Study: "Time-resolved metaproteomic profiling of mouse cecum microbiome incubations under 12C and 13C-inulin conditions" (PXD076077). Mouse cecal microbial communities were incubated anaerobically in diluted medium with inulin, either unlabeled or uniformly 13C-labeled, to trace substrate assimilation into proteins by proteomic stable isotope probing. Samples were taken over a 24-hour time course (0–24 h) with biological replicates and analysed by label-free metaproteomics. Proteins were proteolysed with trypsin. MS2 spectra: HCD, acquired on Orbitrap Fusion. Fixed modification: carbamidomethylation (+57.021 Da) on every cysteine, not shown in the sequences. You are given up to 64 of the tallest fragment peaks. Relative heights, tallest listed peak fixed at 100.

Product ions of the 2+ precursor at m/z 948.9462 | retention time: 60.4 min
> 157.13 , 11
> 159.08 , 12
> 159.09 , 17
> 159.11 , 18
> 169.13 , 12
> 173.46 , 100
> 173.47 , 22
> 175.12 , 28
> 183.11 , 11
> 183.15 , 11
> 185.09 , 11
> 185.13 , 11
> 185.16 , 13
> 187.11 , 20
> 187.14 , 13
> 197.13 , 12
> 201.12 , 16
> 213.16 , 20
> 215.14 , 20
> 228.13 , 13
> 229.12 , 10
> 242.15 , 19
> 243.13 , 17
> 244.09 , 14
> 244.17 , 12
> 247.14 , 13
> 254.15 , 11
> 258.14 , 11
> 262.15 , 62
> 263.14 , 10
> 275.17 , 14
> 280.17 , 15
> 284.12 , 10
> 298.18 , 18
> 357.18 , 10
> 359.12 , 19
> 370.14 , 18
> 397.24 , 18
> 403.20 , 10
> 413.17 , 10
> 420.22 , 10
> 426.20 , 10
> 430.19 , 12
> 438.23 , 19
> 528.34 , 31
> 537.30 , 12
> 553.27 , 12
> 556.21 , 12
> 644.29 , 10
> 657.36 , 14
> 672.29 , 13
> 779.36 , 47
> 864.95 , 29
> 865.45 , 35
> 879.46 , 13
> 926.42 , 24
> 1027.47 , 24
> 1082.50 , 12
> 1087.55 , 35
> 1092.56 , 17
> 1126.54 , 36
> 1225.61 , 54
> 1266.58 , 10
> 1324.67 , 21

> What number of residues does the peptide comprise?
18 amino acid residues.

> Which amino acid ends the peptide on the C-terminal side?
Lysine, written K.

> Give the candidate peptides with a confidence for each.
1. AGDDVDVVVTFPEDYGAK: 99%

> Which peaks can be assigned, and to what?
y_11 at 1225.61, y_7 at 779.36, y_10 at 1126.54, y_9 at 1027.47, y_8 at 926.42, y_12 at 1324.67, b_4 at 359.12, y_4 at 438.23, y_2-NH3 at 201.12, b_3 at 244.09, y_3 at 275.17, b_7 at 672.29, y_5 at 553.27, y_3-NH3 at 258.14, y_4-H2O at 420.22, a_7 at 644.29

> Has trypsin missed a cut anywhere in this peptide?
There are none.

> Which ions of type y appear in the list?
y3, y4, y5, y7, y8, y9, y10, y11 and y12.